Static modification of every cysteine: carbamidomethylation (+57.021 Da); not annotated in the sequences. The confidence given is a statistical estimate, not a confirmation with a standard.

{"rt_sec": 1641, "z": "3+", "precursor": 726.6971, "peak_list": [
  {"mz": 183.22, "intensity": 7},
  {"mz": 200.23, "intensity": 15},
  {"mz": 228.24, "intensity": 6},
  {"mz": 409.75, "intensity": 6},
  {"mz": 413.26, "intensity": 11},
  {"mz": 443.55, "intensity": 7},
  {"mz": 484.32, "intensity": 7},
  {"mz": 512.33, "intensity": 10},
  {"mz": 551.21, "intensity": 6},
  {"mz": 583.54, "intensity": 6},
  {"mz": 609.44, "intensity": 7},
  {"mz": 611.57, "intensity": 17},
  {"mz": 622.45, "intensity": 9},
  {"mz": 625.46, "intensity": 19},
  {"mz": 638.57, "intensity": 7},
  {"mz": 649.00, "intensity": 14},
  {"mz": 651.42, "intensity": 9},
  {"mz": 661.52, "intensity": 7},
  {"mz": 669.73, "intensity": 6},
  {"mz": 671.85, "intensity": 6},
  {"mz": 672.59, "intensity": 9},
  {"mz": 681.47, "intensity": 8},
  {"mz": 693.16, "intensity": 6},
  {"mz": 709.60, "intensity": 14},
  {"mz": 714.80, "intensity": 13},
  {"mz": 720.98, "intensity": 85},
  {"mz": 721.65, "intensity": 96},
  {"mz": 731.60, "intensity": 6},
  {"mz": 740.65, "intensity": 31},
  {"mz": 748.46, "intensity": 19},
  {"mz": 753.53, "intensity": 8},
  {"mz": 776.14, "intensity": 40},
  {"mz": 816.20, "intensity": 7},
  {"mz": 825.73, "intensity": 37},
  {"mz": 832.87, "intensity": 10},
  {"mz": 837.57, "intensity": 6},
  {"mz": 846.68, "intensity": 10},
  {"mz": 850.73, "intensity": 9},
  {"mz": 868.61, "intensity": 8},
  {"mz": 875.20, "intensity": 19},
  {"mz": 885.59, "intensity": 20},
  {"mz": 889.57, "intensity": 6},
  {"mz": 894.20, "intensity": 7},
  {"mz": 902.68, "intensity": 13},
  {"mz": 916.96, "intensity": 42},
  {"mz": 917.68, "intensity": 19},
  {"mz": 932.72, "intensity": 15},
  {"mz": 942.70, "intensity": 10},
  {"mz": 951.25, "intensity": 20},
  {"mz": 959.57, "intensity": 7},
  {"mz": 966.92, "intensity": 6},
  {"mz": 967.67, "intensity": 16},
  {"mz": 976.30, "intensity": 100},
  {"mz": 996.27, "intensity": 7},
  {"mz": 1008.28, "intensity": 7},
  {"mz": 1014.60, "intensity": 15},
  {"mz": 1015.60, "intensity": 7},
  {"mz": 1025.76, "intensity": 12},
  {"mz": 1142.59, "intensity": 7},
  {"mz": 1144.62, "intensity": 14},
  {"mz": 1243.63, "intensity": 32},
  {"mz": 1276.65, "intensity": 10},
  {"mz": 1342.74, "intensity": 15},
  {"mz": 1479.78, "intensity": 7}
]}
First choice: QVSDVVAHVTQEHSEASNIK, very high
Mods: none
Error: -0.8 ppm
Intensity explained: 57%
Cleavages seen: 14 of 19
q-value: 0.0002
Identified fragments: 200.23 a2+, 228.24 b2+, 413.26 b4-NH3+, 512.33 b5-NH3+, 622.45 y11++, 638.57 b12-H2O++, 651.42 y18+++, 661.52 y6+, 671.85 y12++, 681.47 b7-H2O+, 720.98 p-H2O+++, 740.65 y13++, 748.46 y7+, 776.14 y14++, 825.73 y15++, 850.73 b16-H2O++, 875.20 y16++, 885.59 y8+, 894.20 b17-H2O++, 932.72 y17++, 951.25 b18-H2O++, 976.30 y18++, 1014.60 y9+, 1015.60 y9+ isotope, 1025.76 y19++, 1142.59 y10+, 1243.63 y11+, 1276.65 b12-NH3+, 1342.74 y12+, 1479.78 y13+

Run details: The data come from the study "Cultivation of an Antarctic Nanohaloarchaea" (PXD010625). Experimental condition: run type: fraction series; organism: Candidatus Nanohaloarchaeum antarcticus with Halorubrum lacusprofundi (enrichment co-culture); material: cells (whole cell protein extract); extract: SDS-PAGE gel slice, in-gel trypsin digest; fraction: gel slice 52-95 kDa. Digest: trypsin. The spectra were recorded on Orbitrap Fusion Lumos. Fragment tolerance: 0.5 m/z.